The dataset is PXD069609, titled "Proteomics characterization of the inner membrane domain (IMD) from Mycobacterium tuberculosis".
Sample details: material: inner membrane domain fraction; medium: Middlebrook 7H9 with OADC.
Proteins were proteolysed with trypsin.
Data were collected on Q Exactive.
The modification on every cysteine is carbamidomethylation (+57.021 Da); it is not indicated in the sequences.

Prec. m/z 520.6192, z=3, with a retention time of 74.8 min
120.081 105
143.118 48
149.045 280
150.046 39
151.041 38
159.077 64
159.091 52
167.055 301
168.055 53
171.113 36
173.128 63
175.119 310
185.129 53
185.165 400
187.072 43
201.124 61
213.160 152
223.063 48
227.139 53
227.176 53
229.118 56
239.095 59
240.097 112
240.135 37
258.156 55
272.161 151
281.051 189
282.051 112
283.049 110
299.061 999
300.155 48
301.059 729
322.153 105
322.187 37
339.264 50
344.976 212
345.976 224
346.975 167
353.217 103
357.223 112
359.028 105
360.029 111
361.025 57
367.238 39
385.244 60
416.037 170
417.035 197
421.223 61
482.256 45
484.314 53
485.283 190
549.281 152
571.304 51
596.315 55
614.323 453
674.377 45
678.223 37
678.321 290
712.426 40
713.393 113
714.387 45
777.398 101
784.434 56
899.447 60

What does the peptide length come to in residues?
Residue count: 14.

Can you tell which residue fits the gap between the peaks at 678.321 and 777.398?
Taking the difference yields 99.077, in agreement with valine (V), residue mass 99.068.

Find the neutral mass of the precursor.
1558.836 Da, i.e. (m/z − 1.00728) × 3.

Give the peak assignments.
{"175.119": "y1 +R", "322.153": "y2 +M[Oxidation]", "421.223": "y3 +V", "549.281": "y4 +Q", "678.321": "y5 +E", "777.398": "y6 +V", "213.160": "b2 +LV", "484.314": "b5 +SAL", "712.426": "b7 +LD", "258.156": "y2-CH4SO", "357.223": "y3-CH4SO", "485.283": "y4-CH4SO", "614.323": "y5-CH4SO", "713.393": "y6-CH4SO", "784.434": "y7-CH4SO", "899.447": "y8-CH4SO", "353.217": "b4-H2O", "185.165": "a2", "272.161": "SAL internal", "300.155": "LDA internal", "385.244": "SALL internal", "714.387": "y6-CH4SO iso1"}

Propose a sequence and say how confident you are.
LVSALLDAVEQVM[Oxidation]R (confidence 99%)